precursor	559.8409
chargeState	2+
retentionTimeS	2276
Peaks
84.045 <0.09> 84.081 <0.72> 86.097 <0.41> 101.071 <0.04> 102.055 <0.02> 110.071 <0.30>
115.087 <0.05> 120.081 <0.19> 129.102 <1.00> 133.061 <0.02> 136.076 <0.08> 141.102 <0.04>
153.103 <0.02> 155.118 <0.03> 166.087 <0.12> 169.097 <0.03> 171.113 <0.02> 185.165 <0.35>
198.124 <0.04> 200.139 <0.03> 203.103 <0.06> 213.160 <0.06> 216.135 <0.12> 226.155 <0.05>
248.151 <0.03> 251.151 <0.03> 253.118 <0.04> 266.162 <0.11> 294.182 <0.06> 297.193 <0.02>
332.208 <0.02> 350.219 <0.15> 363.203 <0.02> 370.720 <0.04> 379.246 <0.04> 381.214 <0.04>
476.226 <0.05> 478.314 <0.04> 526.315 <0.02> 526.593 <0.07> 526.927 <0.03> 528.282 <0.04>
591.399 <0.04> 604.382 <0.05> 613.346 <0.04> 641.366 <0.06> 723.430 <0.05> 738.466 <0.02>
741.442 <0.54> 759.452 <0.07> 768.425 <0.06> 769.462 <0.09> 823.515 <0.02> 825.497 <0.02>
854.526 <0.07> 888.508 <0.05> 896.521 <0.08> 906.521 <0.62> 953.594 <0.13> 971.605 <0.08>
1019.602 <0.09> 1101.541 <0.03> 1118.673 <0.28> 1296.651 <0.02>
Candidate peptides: {"VIHKIFSKF": 0.99}
Calculated monoisotopic mass: 1117.6648 Da
Precursor mass error: +2.2 ppm
From protein: Eukaryotic translation initiation factor 3 subunit B (EIF3B, P55884)
Position in protein: 206-214
Observed mass: 1117.667 Da
Order not fixed by the main ion series: none
What each peak is: 84.081 Imm-K-NH3 | 906.521 y7+ | 86.097 Imm-L/I | 185.165 a2+ | 110.071 Imm-H | 1118.673 precursor+ | 120.081 Imm-F | 350.219 b3+ | 953.594 b8+ | 166.087 y1+ | 216.135 SK internal | 266.162 HK internal | 1019.602 y8+ | 769.462 y6+ | 641.366 y5+ | 213.160 b2+ | 294.182 y2+ | 888.508 y7-H2O+ | 591.399 b5+ | 381.214 y3+ | 379.246 IHK internal | 528.282 y4+ | 478.314 b4+ | 198.124 SK-H2O internal | 251.151 IH internal | 332.208 b3-H2O+ | 526.315 HKIF internal | 825.497 b7+ | 363.203 y3-H2O+ | 738.466 b6+

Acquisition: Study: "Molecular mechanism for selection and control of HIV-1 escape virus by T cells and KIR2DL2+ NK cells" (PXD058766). Species in the dataset: Homo sapiens and Human immunodeficiency virus 1. Experimental condition: strain: CD4.221-C*12:02; material: B lymphoblastoid cells; treatment: HIV-1 NL4-3 PolV472A infection; genotype: virus Pol V472A mutant; time: 3 days post infection; extract: HLA class I peptides (W6/32 immunoprecipitation); fraction: even fraction pool. No protease step here; the peptides were measured undigested. Measured on Q Exactive HF.